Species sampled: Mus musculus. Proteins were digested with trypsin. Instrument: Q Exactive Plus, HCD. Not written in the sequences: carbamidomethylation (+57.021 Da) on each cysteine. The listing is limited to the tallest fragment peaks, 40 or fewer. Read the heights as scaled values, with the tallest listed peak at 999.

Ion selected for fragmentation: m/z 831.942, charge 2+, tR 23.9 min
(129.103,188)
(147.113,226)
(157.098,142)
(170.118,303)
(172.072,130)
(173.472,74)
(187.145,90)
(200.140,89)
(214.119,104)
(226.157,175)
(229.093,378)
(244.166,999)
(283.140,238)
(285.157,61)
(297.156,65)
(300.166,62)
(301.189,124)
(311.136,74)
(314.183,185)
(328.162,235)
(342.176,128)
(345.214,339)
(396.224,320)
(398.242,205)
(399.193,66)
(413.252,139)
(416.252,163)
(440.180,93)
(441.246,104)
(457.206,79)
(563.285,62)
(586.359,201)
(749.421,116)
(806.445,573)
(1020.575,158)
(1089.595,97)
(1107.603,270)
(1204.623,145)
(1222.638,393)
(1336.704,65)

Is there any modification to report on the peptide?
Yes. Mods: hydroxyisobutyrylation on K8.

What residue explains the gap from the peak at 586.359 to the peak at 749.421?
The gap amounts to 163.062; the matching residue is tyrosine (Y) at residue mass 163.063.

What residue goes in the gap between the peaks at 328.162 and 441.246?
The peaks are 113.084 apart, matching leucine or isoleucine (L/I) with residue mass 113.084.

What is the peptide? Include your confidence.
VGGNLDSK[hydroxyisobutyryl]GYGIATPK, high, 90%

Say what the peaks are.
y2: 244.166
y8: 806.445
y11: 1222.638
internal GGN: 229.093
y3: 345.214
y10: 1107.603
b4: 328.162
y1: 147.113
y4-H2O: 398.242
y6: 586.359
a2: 129.103
y2-H2O: 226.157
y4: 416.252
y9: 1020.575
y11-H2O: 1204.623
b2: 157.098
a5: 413.252
internal GN: 172.072
internal GGNL: 342.176
y7: 749.421
b3: 214.119
b5: 441.246
y10-H2O: 1089.595
b4-NH3: 311.136
a4: 300.166
internal GNL: 285.157

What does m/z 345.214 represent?
m/z 345.214, ion y3, the last 3 residues (TPK), charge 1+.

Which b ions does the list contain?
b2, b3, b4 and b5.